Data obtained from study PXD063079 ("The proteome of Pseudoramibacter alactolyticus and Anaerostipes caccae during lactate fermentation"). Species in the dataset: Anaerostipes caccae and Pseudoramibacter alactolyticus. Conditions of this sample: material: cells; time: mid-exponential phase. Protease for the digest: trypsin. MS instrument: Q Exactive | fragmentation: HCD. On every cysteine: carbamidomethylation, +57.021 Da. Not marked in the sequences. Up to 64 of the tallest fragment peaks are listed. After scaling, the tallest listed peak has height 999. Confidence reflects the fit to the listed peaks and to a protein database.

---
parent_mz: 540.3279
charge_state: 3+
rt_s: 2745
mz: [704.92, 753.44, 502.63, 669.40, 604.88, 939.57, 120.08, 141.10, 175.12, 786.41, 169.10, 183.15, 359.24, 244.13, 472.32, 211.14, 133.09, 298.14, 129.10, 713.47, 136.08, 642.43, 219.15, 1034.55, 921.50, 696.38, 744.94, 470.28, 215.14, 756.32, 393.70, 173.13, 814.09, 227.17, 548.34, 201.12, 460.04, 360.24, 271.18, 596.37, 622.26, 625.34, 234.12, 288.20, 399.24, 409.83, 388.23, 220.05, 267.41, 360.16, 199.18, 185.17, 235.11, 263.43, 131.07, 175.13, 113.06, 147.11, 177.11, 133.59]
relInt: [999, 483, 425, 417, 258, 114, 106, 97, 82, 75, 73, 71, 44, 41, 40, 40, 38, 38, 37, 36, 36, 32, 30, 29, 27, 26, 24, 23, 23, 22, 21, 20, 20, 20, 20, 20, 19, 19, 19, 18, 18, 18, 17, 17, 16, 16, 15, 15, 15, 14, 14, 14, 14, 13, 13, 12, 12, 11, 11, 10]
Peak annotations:
141.10  internal PA-CO
169.10  internal PA
175.12  y1
183.15  a2
199.18  internal LL-CO
211.14  b2
227.17  internal LL
271.18  y2-NH3
288.20  y2
298.14  internal PAE
359.24  y3
399.24  internal ELR
470.28  y9++
472.32  y4
502.63  y14+++
548.34  y10++
604.88  y11++
642.43  y6
669.40  y12++
704.92  y13++
713.47  y7
744.94  y14-NH3++
753.44  y14++
939.57  y9
1034.55  b10
Peptide: LPAELRPEAGLLALR
Certainty: 99%
Also possible: none close
Formula: C73H127N21O20
Calculated monoisotopic mass: 1617.9566 Da
Matched intensity: 80%
Cleavages seen: 13 of 14
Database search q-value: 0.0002
Protein's organism: Anaerostipes caccae
Measured neutral mass: 1617.962 Da